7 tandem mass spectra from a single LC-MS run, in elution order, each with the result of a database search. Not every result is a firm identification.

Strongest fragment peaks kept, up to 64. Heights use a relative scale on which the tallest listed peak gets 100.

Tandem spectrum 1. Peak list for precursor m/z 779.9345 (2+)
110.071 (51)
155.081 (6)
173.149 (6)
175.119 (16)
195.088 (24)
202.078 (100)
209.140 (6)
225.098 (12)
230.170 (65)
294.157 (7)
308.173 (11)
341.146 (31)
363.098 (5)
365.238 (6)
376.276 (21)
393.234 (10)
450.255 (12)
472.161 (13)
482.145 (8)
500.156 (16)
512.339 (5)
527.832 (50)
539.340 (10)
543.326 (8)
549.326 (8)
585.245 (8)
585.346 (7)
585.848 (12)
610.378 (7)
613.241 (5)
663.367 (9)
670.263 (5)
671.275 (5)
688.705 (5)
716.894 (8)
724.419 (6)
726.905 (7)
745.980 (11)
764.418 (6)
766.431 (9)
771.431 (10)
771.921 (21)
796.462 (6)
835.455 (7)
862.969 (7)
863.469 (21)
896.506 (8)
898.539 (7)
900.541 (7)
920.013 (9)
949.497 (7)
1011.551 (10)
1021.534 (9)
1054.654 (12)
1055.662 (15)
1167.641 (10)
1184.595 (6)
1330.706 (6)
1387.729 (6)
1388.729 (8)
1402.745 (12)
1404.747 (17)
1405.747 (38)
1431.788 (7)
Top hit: [TMT6plex]-YGVNTANAYK[TMT6plex]
Confidence in the match: 0.90
PTMs: a TMT 6/10/11-plex tag on the N-terminus and a TMT 6/10/11-plex tag on K10 | Precursor mass error: -0.8 ppm | Intensity explained: 22% | Bond coverage: 9 of 9
Labelled peaks: 230.170 (tag ion), 365.238 (a(1)), 376.276 (y(1)), 393.234 (b(1)), 450.255 (b(2)), 539.340 (y(2)), 549.326 (b(3)), 610.378 (y(3)), 663.367 (b(4)), 724.419 (y(4)), 764.418 (b(5)), 771.431 (precursor-NH3(2+)), 835.455 (b(6)), 896.506 (y(6)), 949.497 (b(7))

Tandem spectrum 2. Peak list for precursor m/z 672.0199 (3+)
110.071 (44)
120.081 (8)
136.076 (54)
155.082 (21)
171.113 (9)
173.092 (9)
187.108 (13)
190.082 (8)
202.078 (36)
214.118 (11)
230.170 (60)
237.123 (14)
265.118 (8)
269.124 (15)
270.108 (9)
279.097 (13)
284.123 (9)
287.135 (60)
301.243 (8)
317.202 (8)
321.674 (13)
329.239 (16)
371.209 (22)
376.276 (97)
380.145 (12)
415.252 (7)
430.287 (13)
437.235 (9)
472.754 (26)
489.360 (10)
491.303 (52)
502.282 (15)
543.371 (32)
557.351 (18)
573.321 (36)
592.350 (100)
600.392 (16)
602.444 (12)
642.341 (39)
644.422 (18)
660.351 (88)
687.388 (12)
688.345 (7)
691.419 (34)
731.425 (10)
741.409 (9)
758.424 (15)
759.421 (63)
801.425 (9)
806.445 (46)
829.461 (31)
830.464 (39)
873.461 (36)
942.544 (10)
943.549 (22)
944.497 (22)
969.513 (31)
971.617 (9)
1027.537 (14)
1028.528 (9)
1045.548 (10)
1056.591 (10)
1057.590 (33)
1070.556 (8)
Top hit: [TMT6plex]-ANSASVNATYDVTDK[TMT6plex]
Confidence in the match: 0.99
PTMs: a TMT 6/10/11-plex tag on the N-terminus and a TMT 6/10/11-plex tag on K15 | Precursor mass error: -2.1 ppm | Intensity explained: 65% | Bond coverage: 13 of 14
Labelled peaks: 136.076 (immonium Y), 155.082 (AT-H2O internal), 173.092 (AT internal), 187.108 (SV internal), 214.118 (VN internal), 230.170 (tag ion), 237.123 (TY-CO internal), 265.118 (TY internal), 269.124 (NAT-H2O internal), 279.097 (YD internal), 287.135 (NAT internal), 376.276 (y(1)), 380.145 (TYD internal), 415.252 (b(2)), 491.303 (y(2)), 502.282 (b(3)), 573.321 (b(4)), 592.350 (y(3)), 642.341 (b(5)-H2O), 660.351 (b(5)), 691.419 (y(4)), 731.425 (a(6)), 741.409 (b(6)-H2O), 759.421 (b(6)), 806.445 (y(5)), 873.461 (b(7)), 944.497 (b(8)), 969.513 (y(6)), 1027.537 (b(9)-H2O), 1028.528 (b(9)-NH3), 1045.548 (b(9)), 1070.556 (y(7))

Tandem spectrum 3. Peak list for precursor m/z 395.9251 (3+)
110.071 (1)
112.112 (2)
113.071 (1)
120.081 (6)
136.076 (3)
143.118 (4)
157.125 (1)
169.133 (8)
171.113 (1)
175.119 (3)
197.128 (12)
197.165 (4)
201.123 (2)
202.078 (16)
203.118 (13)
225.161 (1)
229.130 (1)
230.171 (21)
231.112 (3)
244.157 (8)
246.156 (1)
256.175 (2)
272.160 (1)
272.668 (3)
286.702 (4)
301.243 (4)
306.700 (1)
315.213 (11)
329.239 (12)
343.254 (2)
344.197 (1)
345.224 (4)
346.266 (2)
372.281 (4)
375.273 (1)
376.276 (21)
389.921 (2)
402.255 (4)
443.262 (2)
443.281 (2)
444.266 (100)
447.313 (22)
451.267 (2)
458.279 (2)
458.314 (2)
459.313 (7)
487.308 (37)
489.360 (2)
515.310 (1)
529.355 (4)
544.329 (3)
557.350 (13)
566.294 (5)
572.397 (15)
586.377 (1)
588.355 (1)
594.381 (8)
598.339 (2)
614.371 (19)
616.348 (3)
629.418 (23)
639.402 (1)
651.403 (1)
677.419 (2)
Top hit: [TMT6plex]-VDLGLT[Dehydrated]K[TMT6plex]
Confidence in the match: 0.60
Other contenders: [TMT6plex]-VDIGLT[Dehydrated]K[TMT6plex] 0.25
Labelled peaks under the best match: 143.118 (LG-CO internal), 169.133 (LT[Dehydrated]-CO internal), 171.113 (LG internal), 197.128 (LT[Dehydrated] internal), 230.171 (tag ion), 286.702 (y(3)(2+)), 301.243 (a(1)), 306.700 (y(4)-NH3(2+)), 315.213 (y(4)(2+)), 329.239 (b(1)), 376.276 (y(1)), 389.921 (precursor-H2O(3+)), 444.266 (b(2)), 459.313 (y(2)), 529.355 (a(3)), 557.350 (b(3)), 572.397 (y(3)), 586.377 (a(4)), 614.371 (b(4)), 629.418 (y(4))

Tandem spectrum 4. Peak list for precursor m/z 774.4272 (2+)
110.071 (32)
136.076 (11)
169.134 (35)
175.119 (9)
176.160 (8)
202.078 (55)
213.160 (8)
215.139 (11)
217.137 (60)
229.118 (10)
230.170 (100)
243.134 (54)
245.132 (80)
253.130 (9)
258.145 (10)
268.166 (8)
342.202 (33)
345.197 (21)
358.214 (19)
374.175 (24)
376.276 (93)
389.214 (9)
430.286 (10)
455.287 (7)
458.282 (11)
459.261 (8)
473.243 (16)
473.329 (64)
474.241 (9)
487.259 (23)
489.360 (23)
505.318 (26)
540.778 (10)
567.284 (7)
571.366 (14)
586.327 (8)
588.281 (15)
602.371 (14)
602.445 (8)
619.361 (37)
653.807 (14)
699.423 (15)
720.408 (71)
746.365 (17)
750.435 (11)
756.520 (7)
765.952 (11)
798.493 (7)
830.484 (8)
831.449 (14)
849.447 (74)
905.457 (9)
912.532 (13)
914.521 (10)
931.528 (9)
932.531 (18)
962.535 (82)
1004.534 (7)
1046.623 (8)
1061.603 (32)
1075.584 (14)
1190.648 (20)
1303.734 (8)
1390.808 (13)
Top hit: LMLEVIETNEK[TMT6plex]
Confidence in the match: 0.99
PTMs: a TMT 6/10/11-plex tag on K11 | Precursor mass error: -5.2 ppm | Intensity explained: 61% | Bond coverage: 9 of 10
Labelled peaks: 213.160 (VI internal), 215.139 (LE-CO internal), 217.137 (a(2)), 229.118 (EV internal), 230.170 (tag ion), 243.134 (LE internal), 245.132 (b(2)), 342.202 (LEV internal), 358.214 (b(3)), 374.175 (MLE internal), 376.276 (y(1)), 455.287 (LEVI internal), 459.261 (a(4)), 473.243 (MLEV internal), 487.259 (b(4)), 505.318 (y(2)), 586.327 (b(5)), 619.361 (y(3)), 720.408 (y(4)), 831.449 (y(5)-H2O), 849.447 (y(5)), 962.535 (y(6)), 1061.603 (y(7)), 1190.648 (y(8)), 1303.734 (y(9))

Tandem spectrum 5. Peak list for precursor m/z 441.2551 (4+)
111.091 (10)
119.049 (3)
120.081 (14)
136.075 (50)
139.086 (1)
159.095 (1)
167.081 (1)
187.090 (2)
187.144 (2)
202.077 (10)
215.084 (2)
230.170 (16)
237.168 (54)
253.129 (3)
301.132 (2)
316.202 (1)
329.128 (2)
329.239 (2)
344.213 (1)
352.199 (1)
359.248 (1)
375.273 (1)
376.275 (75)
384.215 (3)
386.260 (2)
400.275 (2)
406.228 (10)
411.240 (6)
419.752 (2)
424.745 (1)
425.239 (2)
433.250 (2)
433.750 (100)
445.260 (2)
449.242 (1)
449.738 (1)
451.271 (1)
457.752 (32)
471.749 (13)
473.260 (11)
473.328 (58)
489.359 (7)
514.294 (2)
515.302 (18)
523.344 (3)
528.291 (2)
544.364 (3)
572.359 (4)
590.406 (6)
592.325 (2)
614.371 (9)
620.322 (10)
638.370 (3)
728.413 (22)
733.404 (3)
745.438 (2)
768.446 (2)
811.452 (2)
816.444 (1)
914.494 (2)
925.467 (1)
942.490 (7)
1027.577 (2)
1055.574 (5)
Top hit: [TMT6plex]-VADVNT[Dehydrated]MIYAPK[TMT6plex]
Confidence in the match: 0.90
PTMs: a TMT 6/10/11-plex tag on the N-terminus, dehydration on T6 and a TMT 6/10/11-plex tag on K12 | Precursor mass error: +0.7 ppm | Intensity explained: 54% | Bond coverage: 11 of 11
Labelled peaks: 136.075 (immonium Y), 187.090 (T[Dehydrated]M-CO internal), 215.084 (T[Dehydrated]M internal), 230.170 (tag ion), 237.168 (y(2)(2+)), 329.128 (NT[Dehydrated]M internal), 329.239 (b(1)), 359.248 (y(1)-NH3), 376.275 (y(1)), 400.275 (b(2)), 473.328 (y(2)), 515.302 (b(3)), 544.364 (y(3)), 614.371 (b(4)), 728.413 (b(5)), 811.452 (b(6)), 914.494 (a(7)), 925.467 (b(7)-NH3), 942.490 (b(7)), 1027.577 (a(8)), 1055.574 (b(8))

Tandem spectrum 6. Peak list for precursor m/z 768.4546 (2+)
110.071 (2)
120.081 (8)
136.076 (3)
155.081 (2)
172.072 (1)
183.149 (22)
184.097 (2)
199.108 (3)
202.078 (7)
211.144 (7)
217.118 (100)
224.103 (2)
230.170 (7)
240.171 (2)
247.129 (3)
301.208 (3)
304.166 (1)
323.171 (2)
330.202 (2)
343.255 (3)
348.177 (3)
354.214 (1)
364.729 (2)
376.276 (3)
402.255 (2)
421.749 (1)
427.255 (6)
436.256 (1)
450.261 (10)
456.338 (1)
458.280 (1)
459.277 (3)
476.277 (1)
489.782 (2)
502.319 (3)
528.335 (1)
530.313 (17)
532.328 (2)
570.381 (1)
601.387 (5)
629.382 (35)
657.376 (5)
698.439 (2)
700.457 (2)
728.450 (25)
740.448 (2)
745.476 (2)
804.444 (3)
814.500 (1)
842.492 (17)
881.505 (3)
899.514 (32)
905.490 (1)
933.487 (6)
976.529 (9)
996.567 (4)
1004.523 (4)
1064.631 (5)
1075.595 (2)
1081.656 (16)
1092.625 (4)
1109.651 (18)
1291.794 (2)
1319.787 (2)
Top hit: [TMT6plex]-ATGAVVNGPIPLPT
Confidence in the match: 0.99
PTMs: a TMT 6/10/11-plex tag on the N-terminus | Precursor mass error: +1.6 ppm | Intensity explained: 76% | Bond coverage: 12 of 13
Labelled peaks: 155.081 (GP internal), 172.072 (NG internal), 183.149 (PI-CO internal), 199.108 (y(2)-H2O), 211.144 (PI internal), 217.118 (y(2)), 230.170 (tag ion), 301.208 (b(1)), 330.202 (y(3)), 402.255 (b(2)), 427.255 (y(4)), 459.277 (b(3)), 502.319 (a(4)), 530.313 (b(4)), 601.387 (a(5)), 629.382 (b(5)), 700.457 (a(6)), 728.450 (b(6)), 814.500 (a(7)), 842.492 (b(7)), 881.505 (b(8)-H2O), 899.514 (b(8)), 996.567 (b(9)), 1081.656 (a(10)), 1092.625 (b(10)-NH3), 1109.651 (b(10)), 1291.794 (a(12)), 1319.787 (b(12))

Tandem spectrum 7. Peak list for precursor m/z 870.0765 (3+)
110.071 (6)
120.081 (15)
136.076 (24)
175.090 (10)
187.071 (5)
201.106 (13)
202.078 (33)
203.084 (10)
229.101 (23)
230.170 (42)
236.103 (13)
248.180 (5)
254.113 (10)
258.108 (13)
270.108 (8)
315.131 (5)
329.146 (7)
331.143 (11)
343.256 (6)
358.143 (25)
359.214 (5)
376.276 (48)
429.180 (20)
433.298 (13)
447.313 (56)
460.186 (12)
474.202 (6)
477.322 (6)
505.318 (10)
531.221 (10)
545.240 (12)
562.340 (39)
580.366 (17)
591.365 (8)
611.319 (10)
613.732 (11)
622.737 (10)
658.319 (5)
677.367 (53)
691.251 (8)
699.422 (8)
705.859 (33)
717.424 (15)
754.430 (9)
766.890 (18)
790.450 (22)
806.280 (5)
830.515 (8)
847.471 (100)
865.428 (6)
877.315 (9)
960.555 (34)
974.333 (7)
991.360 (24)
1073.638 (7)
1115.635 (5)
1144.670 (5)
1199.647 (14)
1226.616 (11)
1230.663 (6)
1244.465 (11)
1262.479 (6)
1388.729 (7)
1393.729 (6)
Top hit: AMQEAC[Carbamidomethyl]DANPSSMAAILGLDDAK[TMT6plex]
Confidence in the match: 0.99
PTMs: carbamidomethylation on C6 and a TMT 6/10/11-plex tag on K23 | Precursor mass error: -4.0 ppm | Intensity explained: 56% | Bond coverage: 18 of 22
Labelled peaks: 175.090 (a(2)), 187.071 (DA internal), 203.084 (b(2)), 230.170 (tag ion), 258.108 (QE internal), 329.146 (QEA internal), 331.143 (b(3)), 376.276 (y(1)), 447.313 (y(2)), 460.186 (b(4)), 474.202 (PSSMA internal), 531.221 (b(5)), 545.240 (PSSMAA internal), 562.340 (y(3)), 677.367 (y(4)), 691.251 (b(6)), 790.450 (y(5)), 806.280 (b(7)), 847.471 (y(6)), 877.315 (b(8)), 960.555 (y(7)), 974.333 (b(9)-NH3), 991.360 (b(9)), 1073.638 (y(8)), 1144.670 (y(9)), 1244.465 (b(12)-H2O), 1262.479 (b(12))

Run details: Sample origin: Chryseobacterium sp. P567. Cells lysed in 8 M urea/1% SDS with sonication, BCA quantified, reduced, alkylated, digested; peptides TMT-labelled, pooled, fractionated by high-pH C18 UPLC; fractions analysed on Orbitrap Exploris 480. Experimental condition: strain: WX1; material: cells; time: 24 h; medium: doxycycline degradation medium. Enzyme used for proteolysis: trypsin. Measured on Orbitrap Exploris 480 (HCD).